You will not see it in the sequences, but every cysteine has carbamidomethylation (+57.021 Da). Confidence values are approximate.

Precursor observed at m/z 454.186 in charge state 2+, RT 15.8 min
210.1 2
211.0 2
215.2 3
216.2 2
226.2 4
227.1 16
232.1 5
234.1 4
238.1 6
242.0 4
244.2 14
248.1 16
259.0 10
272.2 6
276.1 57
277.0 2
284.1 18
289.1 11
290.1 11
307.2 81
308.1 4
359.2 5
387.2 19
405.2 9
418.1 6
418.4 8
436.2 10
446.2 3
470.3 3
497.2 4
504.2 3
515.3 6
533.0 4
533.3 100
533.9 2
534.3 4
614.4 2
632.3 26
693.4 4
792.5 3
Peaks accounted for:
307.2	y2
436.2	y3
533.3	y4
632.3	y5
792.5	y6
276.1	b2
289.1	y2-H2O
515.3	y4-H2O
614.4	y5-H2O
259.0	b2-NH3
248.1	a2
Possible peptides:
1. DCVPECK (high, 99%)
Mods: only the fixed ones | Explained intensity: 64% | Bonds covered: 5 of 6 | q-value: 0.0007 | Species: Homo sapiens | Precursor neutral mass: 906.357 Da | Residues the ladder does not order: C6-K7

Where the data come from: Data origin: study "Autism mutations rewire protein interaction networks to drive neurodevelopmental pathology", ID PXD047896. Organism: Homo sapiens. Proteins were cut into peptides with trypsin. Fragmented by HCD. MS2 resolution: low (0.5 m/z tolerance).